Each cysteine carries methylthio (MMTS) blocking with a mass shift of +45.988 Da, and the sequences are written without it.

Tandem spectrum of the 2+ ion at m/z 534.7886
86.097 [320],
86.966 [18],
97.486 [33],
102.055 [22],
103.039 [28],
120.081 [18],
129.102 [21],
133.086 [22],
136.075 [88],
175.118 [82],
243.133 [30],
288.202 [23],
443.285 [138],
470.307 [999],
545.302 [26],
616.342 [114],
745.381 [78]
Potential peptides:
#1 [Gln->pyro-Glu]-QVIEAQEIR - confident, 99%
Modifications: cyclisation to pyroglutamate on the N-terminus; Share of listed intensity explained: 32%; Protein match: Cell division control protein 12 (CDC12, P32468); Residues: 198-206; Residues the ladder does not order: Q1-I3, Q6-E7
Peaks accounted for: 175.118 -> y1+, 288.202 -> y2+, 545.302 -> y4+, 616.342 -> y5+, 745.381 -> y6+, 86.097 -> L/I immonium, 102.055 -> E immonium

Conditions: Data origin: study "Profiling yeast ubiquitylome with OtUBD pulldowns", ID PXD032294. The sample material stems from Saccharomyces cerevisiae. Conditions of this sample: material: whole cell lysate, affinity pulldown eluate; medium: YPD; time: mid-exponential phase. Proteolytic enzyme: trypsin. Acquired on Q Exactive.